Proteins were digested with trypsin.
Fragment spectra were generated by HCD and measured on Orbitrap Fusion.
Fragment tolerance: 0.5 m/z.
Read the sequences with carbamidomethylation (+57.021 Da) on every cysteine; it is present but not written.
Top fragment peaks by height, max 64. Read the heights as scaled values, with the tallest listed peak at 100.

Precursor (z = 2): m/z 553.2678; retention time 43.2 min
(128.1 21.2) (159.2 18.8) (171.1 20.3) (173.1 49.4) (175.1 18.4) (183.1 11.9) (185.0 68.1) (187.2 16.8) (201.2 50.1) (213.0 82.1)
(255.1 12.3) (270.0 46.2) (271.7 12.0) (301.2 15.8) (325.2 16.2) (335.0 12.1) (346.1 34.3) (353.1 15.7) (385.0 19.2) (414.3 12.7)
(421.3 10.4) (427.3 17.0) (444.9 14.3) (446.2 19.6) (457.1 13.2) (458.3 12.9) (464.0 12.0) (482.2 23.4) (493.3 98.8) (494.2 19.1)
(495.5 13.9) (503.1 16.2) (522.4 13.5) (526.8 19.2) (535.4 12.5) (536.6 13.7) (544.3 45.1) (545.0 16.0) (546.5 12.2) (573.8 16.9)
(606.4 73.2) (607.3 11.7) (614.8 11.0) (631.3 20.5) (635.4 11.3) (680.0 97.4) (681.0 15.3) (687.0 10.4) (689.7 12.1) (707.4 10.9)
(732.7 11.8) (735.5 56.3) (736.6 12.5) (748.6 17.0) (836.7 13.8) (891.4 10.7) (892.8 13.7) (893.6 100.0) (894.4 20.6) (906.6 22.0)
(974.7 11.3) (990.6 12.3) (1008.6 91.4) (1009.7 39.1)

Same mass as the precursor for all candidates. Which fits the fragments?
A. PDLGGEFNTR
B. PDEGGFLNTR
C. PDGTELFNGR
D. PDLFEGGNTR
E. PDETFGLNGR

It is C, PDGTELFNGR.

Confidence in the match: very high, 99%
Assignments:
175.1,y(1)
185.0,a(2)
213.0,b(2)
270.0,b(3)
346.1,y(3)
353.1,b(4)-H2O
482.2,b(5)-H2O
493.3,y(4)
494.2,y(4) isotope
544.3,precursor-H2O++
606.4,y(5)
607.3,y(5) isotope
735.5,y(6)
736.6,y(6) isotope
893.6,y(8)
894.4,y(8) isotope
1008.6,y(9)
1009.7,y(9) isotope